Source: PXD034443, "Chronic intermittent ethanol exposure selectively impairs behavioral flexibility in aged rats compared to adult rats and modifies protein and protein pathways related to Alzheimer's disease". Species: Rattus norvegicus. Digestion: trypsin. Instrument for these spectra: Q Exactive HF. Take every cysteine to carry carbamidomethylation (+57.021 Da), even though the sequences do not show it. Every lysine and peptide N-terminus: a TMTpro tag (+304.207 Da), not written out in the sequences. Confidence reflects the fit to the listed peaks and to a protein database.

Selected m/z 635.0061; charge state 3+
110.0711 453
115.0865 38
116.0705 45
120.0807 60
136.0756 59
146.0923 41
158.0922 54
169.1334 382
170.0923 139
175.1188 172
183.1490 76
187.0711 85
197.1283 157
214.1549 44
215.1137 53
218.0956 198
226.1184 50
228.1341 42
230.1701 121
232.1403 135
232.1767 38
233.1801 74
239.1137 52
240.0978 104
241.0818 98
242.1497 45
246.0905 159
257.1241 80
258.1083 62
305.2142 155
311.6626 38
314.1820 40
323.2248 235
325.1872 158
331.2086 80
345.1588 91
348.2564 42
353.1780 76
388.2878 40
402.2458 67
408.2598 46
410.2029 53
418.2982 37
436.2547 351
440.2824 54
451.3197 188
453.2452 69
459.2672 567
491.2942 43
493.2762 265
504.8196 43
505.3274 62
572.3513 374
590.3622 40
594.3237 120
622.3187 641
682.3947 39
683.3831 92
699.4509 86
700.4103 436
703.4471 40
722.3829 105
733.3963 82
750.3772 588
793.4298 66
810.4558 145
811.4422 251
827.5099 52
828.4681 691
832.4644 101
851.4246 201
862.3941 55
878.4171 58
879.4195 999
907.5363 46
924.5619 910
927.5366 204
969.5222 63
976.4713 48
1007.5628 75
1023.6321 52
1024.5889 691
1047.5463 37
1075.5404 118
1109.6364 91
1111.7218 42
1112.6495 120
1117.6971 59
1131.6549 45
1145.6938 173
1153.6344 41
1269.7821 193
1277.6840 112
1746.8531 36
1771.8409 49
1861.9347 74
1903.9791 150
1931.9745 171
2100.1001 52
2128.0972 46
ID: MGEQEPVQQLGAVGR
How sure: 99%
Elemental formula: C74[13C]7H136N22[15N]2O26S; Backbone bonds with an ion: 14 of 14; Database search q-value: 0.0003; Protein: Immunoglobulin superfamily member 1 (Igsf1, Q925N6); Residues: 701-715; Residues the ladder does not order: none
Peak annotations: 158.09 y1-17; 169.13 int PV-28; 175.12 y1; 187.07 int GE; 197.13 int PV; 214.15 int QL-28; 215.11 y2-17; 228.13 int VQ; 232.14 y2; 240.10 int EQ-18; 242.15 int QL; 257.12 int QQ; 258.11 int EQ; 305.21 intact tag; 314.18 y3-17; 325.19 int PVQ; 331.21 y3; 402.25 y4; 408.26 a1; 436.25 b1; 453.25 int PVQQ; 459.27 y5; 493.28 b2; 572.35 y6; 594.32 a3; 622.32 b3; 683.38 y7-17; 700.41 y7; 722.38 a4; 750.38 b4; 811.44 y8-17; 828.47 y8; 851.42 a5; 862.39 b5-17; 879.42 b5; 927.54 y9; 976.47 b6; 1007.56 y10-17; 1024.59 y10; 1047.55 a7; 1075.54 b7; 1153.63 y11